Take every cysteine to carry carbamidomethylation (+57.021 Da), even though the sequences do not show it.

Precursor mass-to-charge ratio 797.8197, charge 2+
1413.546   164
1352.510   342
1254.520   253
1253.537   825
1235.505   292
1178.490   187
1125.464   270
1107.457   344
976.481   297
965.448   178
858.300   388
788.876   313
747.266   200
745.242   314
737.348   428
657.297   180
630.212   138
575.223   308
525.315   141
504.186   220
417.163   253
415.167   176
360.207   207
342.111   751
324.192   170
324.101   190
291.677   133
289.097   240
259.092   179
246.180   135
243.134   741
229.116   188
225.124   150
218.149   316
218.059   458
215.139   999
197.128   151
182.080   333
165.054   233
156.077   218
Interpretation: ELVEEHPMCAGCY
Estimated probability: 99%
Mods: only the fixed ones | Monoisotopic mass: 1593.6262 Da | Explained intensity: 65% | Neutral mass: 1593.625 Da | Specificity: one end was not made by the enzyme | Order not shown by the fragments: E1-L2, V3-H6, P7-M8, A10-G11
Explained peaks: 215.139 a2, 1253.537 b11, 342.111 y2, 243.134 b2, 218.059 int GC, 737.348 b6, 858.300 y7, 1107.457 b9-H2O, 1352.510 y11, 182.080 y1, 1235.505 b11-H2O, 1125.464 b9, 289.097 int CAG, 324.101 y2-H2O, 1178.490 b10-H2O, 259.092 int EE, 965.448 b8, 324.192 b3-H2O, 1413.546 b12, 225.124 b2-H2O, 630.212 y5

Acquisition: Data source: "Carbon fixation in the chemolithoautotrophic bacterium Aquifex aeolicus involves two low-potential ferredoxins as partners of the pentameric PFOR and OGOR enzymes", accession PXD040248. Sample: Aquifex aeolicus. Sample details: strain: VF5; material: cells; medium: SME mineral medium with thiosulfate under H2/CO2; time: late exponential phase; extract: total protein extract (5% SDS), S-Trap digestion. Cleavage enzyme: trypsin. Fragmentation was carried out by HCD, with Q Exactive as the instrument.